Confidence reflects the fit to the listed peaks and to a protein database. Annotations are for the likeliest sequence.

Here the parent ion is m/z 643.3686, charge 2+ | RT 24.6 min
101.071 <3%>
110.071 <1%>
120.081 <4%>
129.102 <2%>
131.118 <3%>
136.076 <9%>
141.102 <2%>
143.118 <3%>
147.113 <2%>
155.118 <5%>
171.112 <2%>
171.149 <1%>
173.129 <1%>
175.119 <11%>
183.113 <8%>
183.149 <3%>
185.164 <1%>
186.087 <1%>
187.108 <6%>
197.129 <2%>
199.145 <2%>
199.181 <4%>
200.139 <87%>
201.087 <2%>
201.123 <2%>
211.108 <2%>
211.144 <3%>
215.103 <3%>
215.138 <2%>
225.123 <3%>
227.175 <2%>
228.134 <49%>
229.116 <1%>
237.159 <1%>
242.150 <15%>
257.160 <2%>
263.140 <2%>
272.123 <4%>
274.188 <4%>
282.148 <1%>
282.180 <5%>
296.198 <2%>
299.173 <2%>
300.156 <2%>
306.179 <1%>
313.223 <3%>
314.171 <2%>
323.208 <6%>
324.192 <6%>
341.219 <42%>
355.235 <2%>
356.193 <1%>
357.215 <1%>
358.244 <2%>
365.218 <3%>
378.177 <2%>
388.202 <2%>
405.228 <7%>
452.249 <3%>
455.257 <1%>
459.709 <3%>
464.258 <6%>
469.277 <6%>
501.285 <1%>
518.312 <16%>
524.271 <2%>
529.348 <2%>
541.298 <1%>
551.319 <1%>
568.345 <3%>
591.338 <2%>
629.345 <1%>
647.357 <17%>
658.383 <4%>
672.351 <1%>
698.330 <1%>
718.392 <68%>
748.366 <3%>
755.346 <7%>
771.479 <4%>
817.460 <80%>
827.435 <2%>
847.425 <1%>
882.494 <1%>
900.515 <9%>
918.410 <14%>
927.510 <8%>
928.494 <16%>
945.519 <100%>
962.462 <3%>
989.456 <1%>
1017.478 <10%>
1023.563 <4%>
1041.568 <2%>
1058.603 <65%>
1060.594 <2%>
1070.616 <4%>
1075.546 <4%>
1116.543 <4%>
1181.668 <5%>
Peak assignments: 101.071 imm. Q; 143.118 internal-VA-CO; 171.112 internal-VA; 175.119 y1; 199.181 internal-LL-CO; 200.139 a2; 201.087 internal-AE; 211.108 b2-NH3; 227.175 internal-LL; 228.134 b2; 242.150 internal-LQ; 257.160 y2-NH3; 274.188 y2; 299.173 internal-QVA; 300.156 internal-VAE; 313.223 a3; 314.171 internal-AEL; 323.208 b3-H2O; 324.192 b3-NH3; 341.219 b3; 355.235 internal-LLQ; 388.202 y3-NH3; 405.228 y3; 452.249 b4-NH3; 464.258 y8-H2O^2; 469.277 b4; 501.285 y4-NH3; 518.312 y4; 551.319 b5-NH3; 568.345 b5; 629.345 y5-H2O; 647.357 y5; 718.392 y6; 817.460 y7; 927.510 y8-H2O; 928.494 y8-NH3; 945.519 y8; 1041.568 y9-NH3; 1058.603 y9
ID: NLLQVAELMVR
Confidence: 0.99
Modifications: none
Chemical formula: C56H100N16O16S
Mass error: +0.2 ppm
Explained intensity: 78%
Backbone bonds with an ion: 9 of 10
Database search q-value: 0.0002
From protein: L-aspartate oxidase (nadB, Q9KPA4)
Protein positions: 492-502
Another precursor seems to contribute: DVGIEIEAIAVR, charge 2, m/z 642.86; its peaks: 215.103 b2; 272.123 b3; 529.348 y5; 900.515 y8; 1070.616 y10

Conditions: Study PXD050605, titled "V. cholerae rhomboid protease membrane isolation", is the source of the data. The sample comes from Vibrio cholerae O1 biovar El Tor str. N16961. Membrane fractions of Vibrio cholerae wild type, a glpG deletion mutant and an rssP insertion mutant were compared by label-free proteomics. The aim was to find proteins that need the rhomboid proteases GlpG or RssP for membrane localization. Enzyme used for proteolysis: trypsin. Instrument for these spectra: Orbitrap Fusion Lumos.